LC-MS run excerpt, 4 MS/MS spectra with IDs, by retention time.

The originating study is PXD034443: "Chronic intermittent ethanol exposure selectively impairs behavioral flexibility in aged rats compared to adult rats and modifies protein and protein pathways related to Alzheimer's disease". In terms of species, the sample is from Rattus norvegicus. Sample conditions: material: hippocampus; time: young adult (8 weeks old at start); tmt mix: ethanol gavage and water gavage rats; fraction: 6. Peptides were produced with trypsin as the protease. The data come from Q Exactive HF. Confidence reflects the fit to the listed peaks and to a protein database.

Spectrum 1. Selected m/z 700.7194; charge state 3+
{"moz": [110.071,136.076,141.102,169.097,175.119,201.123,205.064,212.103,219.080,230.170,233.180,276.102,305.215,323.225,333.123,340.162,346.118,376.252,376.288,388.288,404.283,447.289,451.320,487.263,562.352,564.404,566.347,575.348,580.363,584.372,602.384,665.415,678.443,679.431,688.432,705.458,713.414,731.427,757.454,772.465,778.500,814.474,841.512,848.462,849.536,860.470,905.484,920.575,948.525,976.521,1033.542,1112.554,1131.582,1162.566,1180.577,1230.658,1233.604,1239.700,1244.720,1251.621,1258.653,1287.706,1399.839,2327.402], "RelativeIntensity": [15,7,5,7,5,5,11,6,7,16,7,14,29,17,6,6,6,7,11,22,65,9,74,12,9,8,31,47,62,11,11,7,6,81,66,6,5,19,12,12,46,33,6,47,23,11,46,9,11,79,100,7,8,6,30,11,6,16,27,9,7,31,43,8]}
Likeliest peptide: (tmtpro)-AAQLC(cam)GAGM(ox)AAVVEK(tmtpro)
Estimated confidence: 0.99
Alternatives: none in contention
Modifications: a TMTpro tag on the N-terminus, carbamidomethylation on C5, oxidation on M9 and a TMTpro tag on K15
Precursor error: -0.0 ppm
Matched intensity: 61%
From protein: Hexokinase-1 (Hk1, P05708)
Species: Rattus norvegicus
Assigned peaks: 451.32 -> y1 | 580.36 -> y2 | 679.43 -> y3 | 778.50 -> y4 | 849.54 -> y5 | 920.58 -> y6 | 376.25 -> b1 | 447.29 -> b2 | 575.35 -> b3 | 688.43 -> b4 | 848.46 -> b5 | 905.48 -> b6 | 976.52 -> b7 | 1033.54 -> b8 | 1180.58 -> b9 | 1251.62 -> b10 | 562.35 -> y2-H2O | 1162.57 -> b9-H2O | 1233.60 -> b10-H2O | 1258.65 -> b11-CH4SO | 948.53 -> a7 | 205.06 -> GM(ox) internal | 219.08 -> M(ox)A internal | 276.10 -> AGM(ox) internal | 333.12 -> GAGM(ox) internal | 346.12 -> C(cam)GAG internal | 305.22 -> intact tag

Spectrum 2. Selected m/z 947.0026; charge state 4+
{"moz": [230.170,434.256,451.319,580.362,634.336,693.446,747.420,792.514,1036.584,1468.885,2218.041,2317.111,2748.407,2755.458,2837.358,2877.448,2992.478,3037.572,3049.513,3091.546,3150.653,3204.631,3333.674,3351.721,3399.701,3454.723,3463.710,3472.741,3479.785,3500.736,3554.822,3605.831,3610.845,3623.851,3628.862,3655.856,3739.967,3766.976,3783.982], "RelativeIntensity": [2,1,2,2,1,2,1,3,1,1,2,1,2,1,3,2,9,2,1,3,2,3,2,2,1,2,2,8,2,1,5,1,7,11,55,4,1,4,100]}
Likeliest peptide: (tmtpro)-EAELGPENTAAREESEAEVK(tmtpro)EDVIEK(tmtpro)
Estimated confidence: 0.90
Alternatives: none in contention
Modifications: a TMTpro tag on the N-terminus, a TMTpro tag on K20 and a TMTpro tag on K26
Precursor error: -0.6 ppm
Matched intensity: 7%
Assigned peaks: 451.32 -> y1 | 580.36 -> y2 | 693.45 -> y3 | 792.51 -> y4 | 1036.58 -> y6 | 1468.89 -> y7 | 2755.46 -> y19 | 3351.72 -> y25 | 434.26 -> b1 | 634.34 -> b3 | 747.42 -> b4 | 2218.04 -> b18 | 2317.11 -> b19

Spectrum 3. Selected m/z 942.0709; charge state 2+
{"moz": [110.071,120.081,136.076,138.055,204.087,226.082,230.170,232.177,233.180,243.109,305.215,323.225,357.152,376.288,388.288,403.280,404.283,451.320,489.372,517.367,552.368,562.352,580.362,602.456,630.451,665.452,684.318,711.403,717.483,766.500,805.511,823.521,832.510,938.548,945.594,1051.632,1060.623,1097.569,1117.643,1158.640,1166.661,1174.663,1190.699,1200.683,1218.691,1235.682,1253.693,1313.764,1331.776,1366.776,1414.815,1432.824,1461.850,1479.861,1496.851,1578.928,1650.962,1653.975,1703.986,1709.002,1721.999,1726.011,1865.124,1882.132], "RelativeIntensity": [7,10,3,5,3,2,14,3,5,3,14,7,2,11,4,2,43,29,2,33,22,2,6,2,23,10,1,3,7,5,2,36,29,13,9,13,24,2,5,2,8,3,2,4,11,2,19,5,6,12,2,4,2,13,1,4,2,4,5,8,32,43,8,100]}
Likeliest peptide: (tmtpro)-VIISDIDGTITK(tmtpro)
Estimated confidence: 0.99
Alternatives: none in contention
Modifications: a TMTpro tag on the N-terminus and a TMTpro tag on K12
Precursor error: +0.0 ppm
Matched intensity: 59%
From protein: phosphatidate phosphatase (Lpin2, A0A0G2JY62)
Species: Rattus norvegicus
Assigned peaks: 451.32 -> y1 | 552.37 -> y2 | 665.45 -> y3 | 766.50 -> y4 | 823.52 -> y5 | 938.55 -> y6 | 1051.63 -> y7 | 1166.66 -> y8 | 1253.69 -> y9 | 1366.78 -> y10 | 1479.86 -> y11 | 404.28 -> b1 | 517.37 -> b2 | 630.45 -> b3 | 717.48 -> b4 | 832.51 -> b5 | 945.59 -> b6 | 1060.62 -> b7 | 1117.64 -> b8 | 1218.69 -> b9 | 1331.78 -> b10 | 1432.82 -> b11 | 805.51 -> y5-H2O | 1235.68 -> y9-H2O | 1461.85 -> y11-H2O | 1200.68 -> b9-H2O | 1313.76 -> b10-H2O | 1414.82 -> b11-H2O | 376.29 -> a1 | 489.37 -> a2 | 602.46 -> a3 | 1190.70 -> a9 | 305.22 -> intact tag

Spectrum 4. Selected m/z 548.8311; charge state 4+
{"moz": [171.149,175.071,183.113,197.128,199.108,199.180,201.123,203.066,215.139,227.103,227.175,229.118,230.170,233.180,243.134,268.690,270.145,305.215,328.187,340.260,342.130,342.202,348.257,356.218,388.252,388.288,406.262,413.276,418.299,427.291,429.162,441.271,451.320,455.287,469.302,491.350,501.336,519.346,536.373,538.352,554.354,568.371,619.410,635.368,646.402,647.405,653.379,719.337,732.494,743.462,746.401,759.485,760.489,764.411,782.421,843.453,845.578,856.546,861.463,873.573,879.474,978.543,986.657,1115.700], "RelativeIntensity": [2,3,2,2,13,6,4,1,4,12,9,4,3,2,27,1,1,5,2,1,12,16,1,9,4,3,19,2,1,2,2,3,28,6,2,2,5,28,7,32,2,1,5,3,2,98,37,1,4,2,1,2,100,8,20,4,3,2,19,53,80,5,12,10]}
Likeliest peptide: (tmtpro)-TLQIILEVVPEDSK(tmtpro)
Estimated confidence: 0.99
Alternatives: none in contention
Modifications: a TMTpro tag on the N-terminus and a TMTpro tag on K14
Precursor error: -0.4 ppm
Matched intensity: 94%
From protein: Solute carrier family 7 member 11 (Slc7a11, A0ABK0LY33)
Species: Rattus norvegicus
Assigned peaks: 451.32 -> y1 | 538.35 -> y2 | 653.38 -> y3 | 782.42 -> y4 | 879.47 -> y5 | 978.54 -> y6 | 406.26 -> b1 | 519.35 -> b2 | 647.41 -> b3 | 760.49 -> b4 | 873.57 -> b5 | 986.66 -> b6 | 1115.70 -> b7 | 635.37 -> y3-H2O | 764.41 -> y4-H2O | 861.46 -> y5-H2O | 501.34 -> b2-H2O | 743.46 -> b4-NH3 | 856.55 -> b5-NH3 | 491.35 -> a2 | 619.41 -> a3 | 732.49 -> a4 | 845.58 -> a5 | 175.07 -> DS-CO internal | 197.13 -> VP internal | 199.11 -> PE-CO internal | 199.18 -> II-CO internal | 201.12 -> EV-CO internal | 203.07 -> DS internal | 215.14 -> LE-CO internal | 227.10 -> PE internal | 227.18 -> II internal | 229.12 -> EV internal | 243.13 -> LE internal | 328.19 -> EVV internal | 340.26 -> IIL internal | 342.13 -> PED internal | 342.20 -> LEV internal | 356.22 -> ILE internal | 429.16 -> PEDS internal | 441.27 -> LEVV internal | 455.29 -> ILEV internal | 469.30 -> IILE internal | 305.22 -> intact tag